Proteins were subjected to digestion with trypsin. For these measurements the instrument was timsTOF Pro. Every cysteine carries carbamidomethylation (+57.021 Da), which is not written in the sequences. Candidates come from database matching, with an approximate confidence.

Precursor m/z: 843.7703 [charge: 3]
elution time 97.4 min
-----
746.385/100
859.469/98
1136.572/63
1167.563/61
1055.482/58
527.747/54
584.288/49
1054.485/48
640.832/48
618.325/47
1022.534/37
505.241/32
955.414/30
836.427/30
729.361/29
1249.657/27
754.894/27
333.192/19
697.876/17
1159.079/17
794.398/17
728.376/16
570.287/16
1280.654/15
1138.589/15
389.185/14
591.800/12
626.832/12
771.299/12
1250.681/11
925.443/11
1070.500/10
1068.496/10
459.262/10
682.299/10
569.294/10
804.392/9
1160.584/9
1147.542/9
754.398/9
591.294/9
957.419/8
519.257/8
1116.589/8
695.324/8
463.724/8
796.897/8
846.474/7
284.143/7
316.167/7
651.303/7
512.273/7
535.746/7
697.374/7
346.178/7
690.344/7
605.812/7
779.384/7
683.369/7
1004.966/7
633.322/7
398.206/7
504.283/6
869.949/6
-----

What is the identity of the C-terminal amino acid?
Lysine (K)

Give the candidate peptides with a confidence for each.
VLACNHVMEILLNYIQLGDWK - 99%

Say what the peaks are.
ion	m/z
y2 +WK	333.192
y4 +GD	505.241
y5 +L	618.325
y6 +Q	746.385
y7 +I	859.469
y8 +Y	1022.534
y9 +N	1136.572
y10 +L	1249.657
y19++	1159.079
b6	695.324
b7 +V	794.398
b8 +M	925.443
b9 +E	1054.485
b9++	527.747
b10 +I	1167.563
b10++	584.288
b11 +L	1280.654
b11++	640.832
b12++ +L	697.374
b13++ +N	754.398
y2-NH3	316.167
y6-H2O	728.376
y6-NH3	729.361
b7-NH3++	389.185
LLNY internal	504.283
NYIQ internal	519.257
b9 13C	1055.482

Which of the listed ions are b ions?
b6, b7, b8, b9, b10, b11, b12 and b13.